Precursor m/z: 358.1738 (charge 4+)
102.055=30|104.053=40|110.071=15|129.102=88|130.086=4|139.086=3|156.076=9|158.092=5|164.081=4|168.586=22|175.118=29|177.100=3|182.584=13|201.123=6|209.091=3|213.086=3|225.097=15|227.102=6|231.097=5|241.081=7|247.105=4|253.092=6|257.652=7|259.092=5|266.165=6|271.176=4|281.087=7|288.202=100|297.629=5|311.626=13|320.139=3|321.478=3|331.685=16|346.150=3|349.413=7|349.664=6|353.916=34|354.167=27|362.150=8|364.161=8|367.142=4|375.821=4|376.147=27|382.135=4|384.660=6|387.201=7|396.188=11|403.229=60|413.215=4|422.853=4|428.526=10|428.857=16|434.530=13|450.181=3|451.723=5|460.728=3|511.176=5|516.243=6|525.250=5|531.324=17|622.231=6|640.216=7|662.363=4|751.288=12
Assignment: KDHAEMQAAVDSK
Match probability: 0.50
Observed mass: 1428.666 Da
Explained peaks: immonium E (102.06), immonium M (104.05), immonium H (110.07), y1-H2O (129.10), y1-NH3 (130.09), b3-NH3++ (182.58), b2-NH3 (227.10), precursor-NH3++++ (353.92), precursor-NH3++++ M+1 (354.17), b3-NH3 (364.16), y11+++ (396.19), b12+++ (428.53), y12+++ (434.53), y10-H2O++ (516.24), y10++ (525.25)

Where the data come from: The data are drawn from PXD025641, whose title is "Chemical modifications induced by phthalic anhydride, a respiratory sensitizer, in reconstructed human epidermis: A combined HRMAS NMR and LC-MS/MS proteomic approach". The sample was obtained from Homo sapiens. The proteins had been digested by trypsin. Acquisition was done on Q Exactive HF.